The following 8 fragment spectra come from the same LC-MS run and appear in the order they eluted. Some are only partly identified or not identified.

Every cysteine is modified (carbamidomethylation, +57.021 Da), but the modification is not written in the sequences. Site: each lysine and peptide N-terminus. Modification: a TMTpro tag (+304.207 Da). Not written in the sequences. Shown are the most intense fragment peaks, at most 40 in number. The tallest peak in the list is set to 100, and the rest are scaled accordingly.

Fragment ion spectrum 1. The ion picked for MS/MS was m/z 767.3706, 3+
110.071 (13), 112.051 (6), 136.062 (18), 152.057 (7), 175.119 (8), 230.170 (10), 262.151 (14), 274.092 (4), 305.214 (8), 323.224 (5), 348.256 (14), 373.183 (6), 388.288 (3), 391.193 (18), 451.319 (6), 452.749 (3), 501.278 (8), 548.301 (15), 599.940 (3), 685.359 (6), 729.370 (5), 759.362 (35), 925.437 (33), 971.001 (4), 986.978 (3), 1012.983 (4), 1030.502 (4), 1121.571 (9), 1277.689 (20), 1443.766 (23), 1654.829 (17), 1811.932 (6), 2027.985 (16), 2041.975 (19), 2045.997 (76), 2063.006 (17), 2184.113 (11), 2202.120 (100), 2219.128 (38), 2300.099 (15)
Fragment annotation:
759.36,y(7)
925.44,y(9)-H3PO4
1443.77,b(7)-H3PO4
1277.69,b(5)
391.19,y(3)
1654.83,y(12)-H3PO4
2300.10,parent
548.30,b(2)
262.15,y(2)
110.07,imm(H)
305.21,intact tag
175.12,y(1)
373.18,y(3)-H2O
1811.93,b(11)-H3PO4
685.36,b(3)
Hits:
  QDHCKPS(ph)PGVN(deam)ESR (good, 90%)
Calculated mass: 2299.0913 Da
Taxon: Rattus norvegicus
Order not fixed by the main ion series: Q1-D2, C4-K5, P6-S7, P8-N11

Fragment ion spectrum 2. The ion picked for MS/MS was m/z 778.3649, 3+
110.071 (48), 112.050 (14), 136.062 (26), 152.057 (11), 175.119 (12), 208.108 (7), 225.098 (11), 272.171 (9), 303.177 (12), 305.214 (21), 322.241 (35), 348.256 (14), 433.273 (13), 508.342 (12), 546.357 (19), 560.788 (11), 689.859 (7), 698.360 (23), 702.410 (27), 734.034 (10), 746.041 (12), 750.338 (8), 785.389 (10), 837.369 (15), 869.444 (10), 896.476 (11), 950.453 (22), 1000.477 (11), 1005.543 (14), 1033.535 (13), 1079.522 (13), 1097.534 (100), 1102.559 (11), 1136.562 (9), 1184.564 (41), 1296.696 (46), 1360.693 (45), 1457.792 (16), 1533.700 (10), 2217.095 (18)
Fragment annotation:
1097.53,y(10)
110.07,imm(H)
1184.56,y(11)
702.41,b(4)-H3PO4
698.36,y(6)
305.21,intact tag
546.36,b(2)
1079.52,y(10)-H2O
433.27,b(1)
175.12,y(1)
1000.48,y(9)
225.10,int HS
1533.70,y(14)
785.39,y(7)
272.17,y(2)
Hits:
  QLSS(ph)PN(deam)HSPSQSPNQSPR (good, 90%)
Calculated mass: 2332.0770 Da
Order not fixed by the main ion series: S3-S4, P5-H7, S10-Q11, P13-S16

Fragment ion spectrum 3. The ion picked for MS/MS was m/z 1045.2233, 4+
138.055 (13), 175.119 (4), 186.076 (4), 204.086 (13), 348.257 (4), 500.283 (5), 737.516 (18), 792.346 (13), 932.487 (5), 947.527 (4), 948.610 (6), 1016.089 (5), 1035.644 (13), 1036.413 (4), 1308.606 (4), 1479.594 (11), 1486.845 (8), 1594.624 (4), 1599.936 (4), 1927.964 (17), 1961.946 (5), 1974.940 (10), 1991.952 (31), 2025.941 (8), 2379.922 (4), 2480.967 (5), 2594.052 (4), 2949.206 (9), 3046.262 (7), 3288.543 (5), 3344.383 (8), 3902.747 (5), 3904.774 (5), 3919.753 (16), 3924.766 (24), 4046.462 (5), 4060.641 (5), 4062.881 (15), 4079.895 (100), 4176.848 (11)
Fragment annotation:
737.52,b(1)
792.35,y(8)
1035.64,b(4)
1479.59,y(14)
1486.85,b(8)
948.61,b(3)
2480.97,y(24)-H3PO4
3288.54,b(25)-H3PO4
2379.92,y(23)-H3PO4
1036.41,y(10)
175.12,y(1)
1599.94,b(9)
2594.05,y(25)-H3PO4
Hits:
  KPNSPPQELTAAS(ph)EETESNGRDDEN(deam)GEESSGAR (good, 90%)
Calculated mass: 4176.8854 Da
Taxon: Rattus norvegicus
Order not fixed by the main ion series: P2-N3, P5-E8, T10-N19, G20-D23, E24-N25, G26-A32

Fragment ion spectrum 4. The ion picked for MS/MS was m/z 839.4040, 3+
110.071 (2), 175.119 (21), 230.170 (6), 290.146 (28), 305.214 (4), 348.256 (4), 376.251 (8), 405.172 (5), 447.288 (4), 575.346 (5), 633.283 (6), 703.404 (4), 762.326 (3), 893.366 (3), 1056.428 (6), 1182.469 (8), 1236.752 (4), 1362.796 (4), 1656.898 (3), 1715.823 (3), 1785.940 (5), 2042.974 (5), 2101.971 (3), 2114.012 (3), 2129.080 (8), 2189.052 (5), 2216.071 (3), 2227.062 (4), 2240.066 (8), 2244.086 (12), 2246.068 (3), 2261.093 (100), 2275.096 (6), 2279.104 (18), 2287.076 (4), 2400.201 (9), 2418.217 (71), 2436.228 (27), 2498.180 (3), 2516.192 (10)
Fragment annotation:
290.15,y(2)
175.12,y(1)
2516.19,parent
376.25,b(1)
633.28,y(5)
575.35,b(3)
405.17,y(3)
1362.80,b(8)-H2O
2227.06,b(14)
447.29,b(2)
305.21,intact tag
1236.75,b(6)
703.40,b(4)
348.26,a(1)
762.33,y(6)
893.37,y(7)
Hits:
  AAQQTKGSY(ph)MEVEDN(deam)R (fair, 70%)

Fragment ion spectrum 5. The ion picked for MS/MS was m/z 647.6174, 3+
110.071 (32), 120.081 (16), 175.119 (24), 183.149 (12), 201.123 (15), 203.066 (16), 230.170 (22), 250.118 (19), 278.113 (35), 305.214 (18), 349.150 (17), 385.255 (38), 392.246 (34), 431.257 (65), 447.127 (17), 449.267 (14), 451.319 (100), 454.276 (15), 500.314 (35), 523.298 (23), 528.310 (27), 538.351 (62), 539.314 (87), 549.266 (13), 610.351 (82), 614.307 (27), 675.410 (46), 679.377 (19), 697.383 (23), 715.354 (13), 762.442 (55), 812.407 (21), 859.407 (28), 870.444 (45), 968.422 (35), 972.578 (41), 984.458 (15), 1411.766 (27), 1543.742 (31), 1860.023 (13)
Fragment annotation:
539.31,b(2)
610.35,b(3)
385.26,y(3)
392.25,b(1)
859.41,y(8)-H3PO4
614.31,y(5)-H3PO4
175.12,y(1)
697.38,b(4)
812.41,b(5)
679.38,b(4)-H2O
305.21,intact tag
120.08,imm(F)
454.28,y(4)-H3PO4
984.46,b(7)
715.35,y(6)-H3PO4
Hits:
  SFASDGDSGTCS(ph)PLR (firm, 99%)
Calculated mass: 1939.8308 Da
Taxon: Rattus norvegicus
Order not fixed by the main ion series: G6-D7, S8-S12, P13-L14

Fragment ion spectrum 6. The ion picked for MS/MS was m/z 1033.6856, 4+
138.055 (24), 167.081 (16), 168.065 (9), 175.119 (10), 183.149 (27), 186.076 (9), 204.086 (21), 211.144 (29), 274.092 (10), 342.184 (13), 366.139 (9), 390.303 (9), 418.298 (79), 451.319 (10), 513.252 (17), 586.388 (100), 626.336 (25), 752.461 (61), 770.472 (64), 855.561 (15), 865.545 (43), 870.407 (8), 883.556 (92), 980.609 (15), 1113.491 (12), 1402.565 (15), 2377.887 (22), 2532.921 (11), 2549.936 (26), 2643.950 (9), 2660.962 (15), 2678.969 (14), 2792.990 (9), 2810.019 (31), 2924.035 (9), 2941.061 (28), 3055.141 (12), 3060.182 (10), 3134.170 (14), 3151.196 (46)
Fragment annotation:
586.39,b(3)
883.56,b(6)
418.30,b(1)
770.47,b(5)
752.46,b(5)-H2O
3151.20,y(27)-H3PO4
865.55,b(6)-H2O
2810.02,y(24)-H3PO4
211.14,int LP
2941.06,y(25)-H3PO4
183.15,int LP-CO
2549.94,y(22)-H3PO4
626.34,y(5)
2377.89,y(20)-H3PO4
513.25,y(4)
855.56,a(6)
980.61,b(7)
1402.57,y(11)
2678.97,y(23)-H3PO4
342.18,int PLM
1113.49,y(9)
175.12,y(1)
390.30,a(1)
870.41,y(7)
Hits:
  LPAPSLPLMMEGN(deam)GNGHEHCS(ph)DCENEEDISHNR (fair, 80%)
  LPAPSLPLMMEGNGN(deam)GHEHCS(ph)DCENEEDISHNR (speculative, 10%)
Taxon: Rattus norvegicus

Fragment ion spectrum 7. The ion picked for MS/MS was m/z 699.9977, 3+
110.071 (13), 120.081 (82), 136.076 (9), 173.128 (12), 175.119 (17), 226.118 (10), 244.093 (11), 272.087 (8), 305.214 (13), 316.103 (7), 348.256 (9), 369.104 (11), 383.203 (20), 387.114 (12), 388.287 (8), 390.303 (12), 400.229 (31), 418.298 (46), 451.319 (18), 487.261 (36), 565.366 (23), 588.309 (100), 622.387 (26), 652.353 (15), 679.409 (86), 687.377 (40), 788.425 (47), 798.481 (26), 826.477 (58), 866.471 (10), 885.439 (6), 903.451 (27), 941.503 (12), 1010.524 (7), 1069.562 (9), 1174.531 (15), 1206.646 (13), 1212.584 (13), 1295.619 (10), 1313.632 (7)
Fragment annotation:
588.31,y(5)
679.41,b(4)
120.08,imm(F)
826.48,b(5)
788.43,y(7)
418.30,b(1)
687.38,y(6)
487.26,y(4)
400.23,y(3)
903.45,y(8)
622.39,b(3)
798.48,a(5)
565.37,b(2)
383.20,y(3)-NH3
175.12,y(1)
1174.53,y(11)-H3PO4
305.21,intact tag
1212.58,b(9)-H3PO4
941.50,b(6)
390.30,a(1)
226.12,int PQ
1010.52,b(7)-H3PO4
1313.63,b(10)-H3PO4
885.44,y(8)-H2O
Hits:
  LFGGFN(deam)S(ph)SDTVTSPQR (good, 90%)
Calculated mass: 2096.9741 Da
Taxon: Rattus norvegicus
Order not fixed by the main ion series: S7-S8, P14-Q15

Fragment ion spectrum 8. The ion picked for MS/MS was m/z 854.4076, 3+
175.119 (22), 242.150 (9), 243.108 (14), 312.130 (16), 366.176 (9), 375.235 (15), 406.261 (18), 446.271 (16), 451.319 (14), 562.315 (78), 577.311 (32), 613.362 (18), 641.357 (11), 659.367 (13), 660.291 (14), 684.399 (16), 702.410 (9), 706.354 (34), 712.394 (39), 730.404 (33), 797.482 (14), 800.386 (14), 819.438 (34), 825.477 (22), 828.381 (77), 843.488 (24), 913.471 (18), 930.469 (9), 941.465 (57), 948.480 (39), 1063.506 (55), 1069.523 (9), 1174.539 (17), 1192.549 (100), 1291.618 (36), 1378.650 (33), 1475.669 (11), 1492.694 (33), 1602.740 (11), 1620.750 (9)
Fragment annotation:
1192.55,y(10)
562.32,b(3)-H3PO4
828.38,b(5)
941.47,b(6)
1063.51,y(9)
948.48,y(8)
1291.62,y(11)
819.44,y(7)
706.35,y(6)
1492.69,y(13)
730.40,b(5)-H3PO4
577.31,y(5)
843.49,b(6)-H3PO4
175.12,y(1)
913.47,a(6)
406.26,b(1)
1174.54,y(10)-H2O
446.27,y(4)
375.24,y(3)
660.29,b(3)
800.39,a(5)
659.37,b(4)-H3PO4
1602.74,y(14)-H2O
1475.67,y(13)-NH3
1069.52,b(7)
242.15,int IQ
930.47,y(8)-H2O
1620.75,y(14)
Hits:
  TSS(ph)PAIQSNVEDELEMATVR (tentative, 45%)
  TSS(ph)PAIQNSVEDELEMATVR (speculative, 30%)
  TS(ph)SPAIQNSVEDELEMATVR (speculative, 10%)

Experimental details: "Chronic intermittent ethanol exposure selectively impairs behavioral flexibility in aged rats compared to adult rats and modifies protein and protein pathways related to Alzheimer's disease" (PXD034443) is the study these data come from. Material from Rattus norvegicus was analysed. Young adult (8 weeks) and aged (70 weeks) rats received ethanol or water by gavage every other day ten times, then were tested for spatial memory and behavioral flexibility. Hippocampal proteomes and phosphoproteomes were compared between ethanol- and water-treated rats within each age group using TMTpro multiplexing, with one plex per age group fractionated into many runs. Proteins were cut into peptides with trypsin. Instrument = Q Exactive HF.